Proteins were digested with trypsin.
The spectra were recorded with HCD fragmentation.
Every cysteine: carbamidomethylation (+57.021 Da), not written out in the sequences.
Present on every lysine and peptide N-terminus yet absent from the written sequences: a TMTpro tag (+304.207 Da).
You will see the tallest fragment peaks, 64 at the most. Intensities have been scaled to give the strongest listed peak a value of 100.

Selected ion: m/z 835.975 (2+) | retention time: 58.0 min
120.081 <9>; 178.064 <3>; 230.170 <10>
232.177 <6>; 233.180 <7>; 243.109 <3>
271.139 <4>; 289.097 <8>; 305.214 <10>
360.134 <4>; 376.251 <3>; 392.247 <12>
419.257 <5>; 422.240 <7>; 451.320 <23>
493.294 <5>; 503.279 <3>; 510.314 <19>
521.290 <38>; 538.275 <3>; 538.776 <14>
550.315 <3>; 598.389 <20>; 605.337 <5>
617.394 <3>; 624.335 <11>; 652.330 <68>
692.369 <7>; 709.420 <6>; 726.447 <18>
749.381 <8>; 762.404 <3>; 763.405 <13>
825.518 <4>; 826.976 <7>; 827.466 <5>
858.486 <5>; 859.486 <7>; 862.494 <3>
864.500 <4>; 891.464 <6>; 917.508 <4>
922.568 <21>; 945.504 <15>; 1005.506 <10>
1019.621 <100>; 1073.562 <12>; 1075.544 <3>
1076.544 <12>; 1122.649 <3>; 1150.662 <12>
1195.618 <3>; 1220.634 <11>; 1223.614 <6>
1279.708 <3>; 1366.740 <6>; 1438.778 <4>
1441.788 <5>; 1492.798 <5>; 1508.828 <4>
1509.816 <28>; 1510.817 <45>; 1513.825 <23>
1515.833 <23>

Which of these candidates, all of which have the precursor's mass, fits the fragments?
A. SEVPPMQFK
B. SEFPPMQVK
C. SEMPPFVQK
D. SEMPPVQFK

D, namely SEMPPVQFK.

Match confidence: confident, 99%
Matched peaks:
1019.621,y(6)
652.330,b(3)
521.290,b(2)
451.320,y(1)
922.568,y(5)
598.389,y(2)
510.314,y(6)++
726.447,y(3)
945.504,b(6)
1150.662,y(7)
392.247,b(1)
1073.562,b(7)
1220.634,b(8)
624.335,a(3)
305.214,intact tag
120.081,imm(F)
749.381,b(4)
422.240,int(PPVQ)
826.976,precursor-H2O++
709.420,y(3)-NH3
827.466,precursor-NH3++
493.294,a(2)
917.508,a(6)
825.518,y(4)
1279.708,y(8)
503.279,b(2)-H2O